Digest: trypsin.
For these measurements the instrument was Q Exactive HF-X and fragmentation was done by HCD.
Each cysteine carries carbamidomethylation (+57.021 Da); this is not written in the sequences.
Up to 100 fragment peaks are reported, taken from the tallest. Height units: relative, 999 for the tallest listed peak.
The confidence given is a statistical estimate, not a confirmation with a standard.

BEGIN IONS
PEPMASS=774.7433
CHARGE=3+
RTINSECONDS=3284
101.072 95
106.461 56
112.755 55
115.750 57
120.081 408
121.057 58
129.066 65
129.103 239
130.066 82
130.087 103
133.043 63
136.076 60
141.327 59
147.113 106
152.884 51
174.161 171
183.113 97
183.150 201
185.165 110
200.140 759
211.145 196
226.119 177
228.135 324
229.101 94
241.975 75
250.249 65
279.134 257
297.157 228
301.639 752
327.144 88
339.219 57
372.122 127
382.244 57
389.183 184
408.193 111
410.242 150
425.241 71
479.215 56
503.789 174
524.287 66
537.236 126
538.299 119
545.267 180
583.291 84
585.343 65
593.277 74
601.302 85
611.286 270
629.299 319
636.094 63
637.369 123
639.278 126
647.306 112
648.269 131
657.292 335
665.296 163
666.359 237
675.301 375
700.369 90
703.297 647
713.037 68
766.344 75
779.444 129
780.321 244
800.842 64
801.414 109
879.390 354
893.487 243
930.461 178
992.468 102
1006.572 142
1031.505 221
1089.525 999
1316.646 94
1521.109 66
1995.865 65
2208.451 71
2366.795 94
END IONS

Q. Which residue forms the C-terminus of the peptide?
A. Lysine, K.

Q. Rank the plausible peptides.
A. NLPQALQQINLPIVDQETCK (99%)

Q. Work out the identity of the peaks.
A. 101.072 is imm(Q), 129.103 is y1-H2O+, 130.087 is y1-NH3+, 133.043 is imm(C(cam)), 147.113 is y1+, 200.140 is a2+, 228.135 is b2+, 297.157 is PQA internal, 408.193 is y3+, 410.242 is LPQA internal, 425.241 is PIVD internal, 524.287 is b5+, 537.236 is y4+, 538.299 is PQALQ internal, 545.267 is y9++, 637.369 is b6+, 648.269 is y5-NH3+, 665.296 is y5+, 666.359 is PQALQQ internal, 780.321 is y6+, 879.390 is y7+, 893.487 is b8+, 992.468 is y8+, 1006.572 is b9+, 1089.525 is y9+, 1316.646 is y11+

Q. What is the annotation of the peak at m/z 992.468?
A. m/z 992.468: y8+, the last 8 residues (IVDQETCK), charge 1+.

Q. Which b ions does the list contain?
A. b2, b5, b6, b8 and b9.

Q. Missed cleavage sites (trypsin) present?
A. No missed sites.